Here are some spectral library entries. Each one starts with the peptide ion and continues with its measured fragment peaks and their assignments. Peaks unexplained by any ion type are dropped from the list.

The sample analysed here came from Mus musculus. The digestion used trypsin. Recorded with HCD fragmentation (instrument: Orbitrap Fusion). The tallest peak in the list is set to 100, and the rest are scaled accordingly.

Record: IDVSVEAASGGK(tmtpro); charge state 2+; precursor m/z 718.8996
'159.11': 8 int. VS-CO
'187.11': 25 int. VS
'201.09': 8 int. EA
'201.12': 8 a2
'229.12': 37 b2
'284.12': 19 int. DVS-H2O
'298.14': 7 int. SVE-H2O
'300.16': 14 int. VEA
'302.14': 8 int. DVS
'316.15': 20 int. SVE
'328.19': 18 b3
'387.19': 11 int. SVEA
'397.21': 37 b4-H2O
'415.22': 17 b4
'451.32': 25 y1
'496.28': 7 b5-H2O
'508.34': 31 y2
'565.36': 55 y3
'652.40': 100 y4
'723.43': 69 y5
'794.47': 52 y6
'905.50': 11 y7-H2O
'923.51': 42 y7
'1022.58': 14 y8
'1109.61': 10 y9
Certainty: secure

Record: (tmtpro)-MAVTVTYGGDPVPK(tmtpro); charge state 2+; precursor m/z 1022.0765
'305.21': 9 intact tag
'408.26': 5 a1
'436.26': 16 b1
'451.32': 8 y1
'507.29': 22 b2
'548.37': 100 y2
'578.37': 3 a3
'606.36': 23 b3
'647.44': 3 y3
'689.40': 5 b4-H2O
'707.41': 20 b4
'744.50': 31 y4
'788.47': 9 b5-H2O
'806.48': 14 b5
'889.51': 8 b6-H2O
'907.53': 14 b6
'973.57': 3 y7
'1052.58': 7 b7-H2O
'1237.68': 4 y9
'1299.66': 27 b10
'1437.80': 3 y11
'1495.78': 4 b12
Certainty: secure